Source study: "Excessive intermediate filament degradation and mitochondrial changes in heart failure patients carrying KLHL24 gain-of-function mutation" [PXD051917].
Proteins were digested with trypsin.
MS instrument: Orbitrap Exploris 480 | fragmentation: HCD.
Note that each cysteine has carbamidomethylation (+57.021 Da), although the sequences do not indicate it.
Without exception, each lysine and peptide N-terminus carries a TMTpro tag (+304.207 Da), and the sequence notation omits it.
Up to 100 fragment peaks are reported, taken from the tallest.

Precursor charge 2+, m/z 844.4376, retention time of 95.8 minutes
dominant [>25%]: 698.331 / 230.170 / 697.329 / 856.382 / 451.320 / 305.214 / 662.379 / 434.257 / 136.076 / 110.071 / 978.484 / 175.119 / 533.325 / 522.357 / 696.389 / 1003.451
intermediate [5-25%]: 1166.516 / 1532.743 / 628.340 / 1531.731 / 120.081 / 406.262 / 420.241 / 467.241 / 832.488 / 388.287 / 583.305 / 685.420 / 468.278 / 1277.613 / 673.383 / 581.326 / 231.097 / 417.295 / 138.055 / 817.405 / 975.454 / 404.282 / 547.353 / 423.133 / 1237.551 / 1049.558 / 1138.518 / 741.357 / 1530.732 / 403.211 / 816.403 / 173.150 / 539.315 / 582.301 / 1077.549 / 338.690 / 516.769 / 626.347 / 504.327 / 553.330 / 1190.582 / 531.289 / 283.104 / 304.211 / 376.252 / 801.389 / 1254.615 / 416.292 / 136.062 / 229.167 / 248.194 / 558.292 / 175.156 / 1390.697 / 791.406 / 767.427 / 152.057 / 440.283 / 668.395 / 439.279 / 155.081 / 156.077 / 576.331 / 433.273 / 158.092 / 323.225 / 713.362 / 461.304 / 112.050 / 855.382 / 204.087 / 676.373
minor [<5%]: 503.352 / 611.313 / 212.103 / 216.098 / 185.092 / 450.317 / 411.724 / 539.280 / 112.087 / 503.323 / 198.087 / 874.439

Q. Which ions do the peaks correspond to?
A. b4+ 856.382 | y1+ 451.320 | intact tag 305.214 | b1+ 434.257 | immonium Y 136.076 | y2+ 522.357 | b5+ 1003.451 | b6+ 1166.516 | immonium F 120.081 | a1+ 406.262 | y4+ 832.488 | y3+ 685.420 | b2+ 581.326 | a5+ 975.454 | int. FCD 423.133 | b7+ 1237.551 | a6+ 1138.518 | b3+ 741.357 | a2+ 553.330 | y7+ 1254.615 | y3-NH3+ 668.395 | a3+ 713.362

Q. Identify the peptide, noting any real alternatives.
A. EFCDFYAK
Estimated confidence: 99%